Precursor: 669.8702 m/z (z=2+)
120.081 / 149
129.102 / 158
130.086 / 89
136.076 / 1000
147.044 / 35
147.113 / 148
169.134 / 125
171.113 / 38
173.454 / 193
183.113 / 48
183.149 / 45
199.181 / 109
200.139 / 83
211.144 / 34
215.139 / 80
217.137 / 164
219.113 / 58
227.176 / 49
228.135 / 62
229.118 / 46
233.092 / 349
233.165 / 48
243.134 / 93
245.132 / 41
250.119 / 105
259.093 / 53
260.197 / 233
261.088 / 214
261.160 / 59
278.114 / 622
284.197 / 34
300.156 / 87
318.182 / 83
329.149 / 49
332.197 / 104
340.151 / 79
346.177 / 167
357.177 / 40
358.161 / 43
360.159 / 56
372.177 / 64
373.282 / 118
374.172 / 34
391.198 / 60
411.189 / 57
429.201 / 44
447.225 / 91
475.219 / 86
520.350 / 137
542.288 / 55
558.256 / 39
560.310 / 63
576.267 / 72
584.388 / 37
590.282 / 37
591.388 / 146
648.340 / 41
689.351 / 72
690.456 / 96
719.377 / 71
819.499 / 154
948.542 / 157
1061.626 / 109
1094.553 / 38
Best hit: YNLEEVAFILK
Reliability: almost certain, 99%
Modified residues: none | Formula: C64H99N13O18 | Monoisotopic mass: 1337.7231 Da | Share of listed intensity explained: 72% | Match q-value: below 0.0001 | Protein: Choline/ethanolamine kinase (HMPREF0397_0551, D5RBG6) | Position in protein: 343-353 | Observed mass: 1337.726 Da
Fragment ions:
120.081 / 149 (immonium F)
129.102 / 158 (y1-H2O)
130.086 / 89 (y1-NH3)
136.076 / 1000 (immonium Y)
147.044 / 35 (unknown)
147.113 / 148 (y1)
169.134 / 125 (unknown)
171.113 / 38 (int VA)
173.454 / 193 (unknown)
183.113 / 48 (unknown)
183.149 / 45 (unknown)
199.181 / 109 (int IL-CO)
200.139 / 83 (int NL-CO)
211.144 / 34 (unknown)
215.139 / 80 (int LE-CO)
217.137 / 164 (unknown)
219.113 / 58 (int AF)
227.176 / 49 (int IL)
228.135 / 62 (int NL)
229.118 / 46 (int EV)
233.092 / 349 (unknown)
233.165 / 48 (int FI-CO)
243.134 / 93 (int LE)
245.132 / 41 (unknown)
250.119 / 105 (a2)
259.093 / 53 (int EE)
260.197 / 233 (y2)
261.088 / 214 (b2-NH3)
261.160 / 59 (int FI)
278.114 / 622 (b2)
284.197 / 34 (unknown)
300.156 / 87 (int EVA)
318.182 / 83 (int VAF)
329.149 / 49 (unknown)
332.197 / 104 (int AFI)
340.151 / 79 (int EEV-H2O)
346.177 / 167 (unknown)
357.177 / 40 (int NLE)
358.161 / 43 (int EEV)
360.159 / 56 (unknown)
372.177 / 64 (int LEE)
373.282 / 118 (y3)
374.172 / 34 (b3-NH3)
391.198 / 60 (b3)
411.189 / 57 (unknown)
429.201 / 44 (int EEVA)
447.225 / 91 (int EVAF)
475.219 / 86 (unknown)
520.350 / 137 (y4)
542.288 / 55 (unknown)
558.256 / 39 (unknown)
560.310 / 63 (unknown)
576.267 / 72 (unknown)
584.388 / 37 (unknown)
590.282 / 37 (unknown)
591.388 / 146 (y5)
648.340 / 41 (unknown)
689.351 / 72 (unknown)
690.456 / 96 (y6)
719.377 / 71 (unknown)
819.499 / 154 (y7)
948.542 / 157 (y8)
1061.626 / 109 (y9)
1094.553 / 38 (unknown)

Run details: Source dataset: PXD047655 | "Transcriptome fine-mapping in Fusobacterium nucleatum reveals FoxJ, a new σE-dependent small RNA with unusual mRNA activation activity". The material is from Fusobacterium nucleatum subsp. nucleatum ATCC 23726. Conditions of this sample: strain: ATCC 23726; material: cells; genome: NZ_CP028109.1. Proteins were proteolysed with trypsin. The measurements used Orbitrap Fusion as the mass spectrometer and HCD for fragmentation.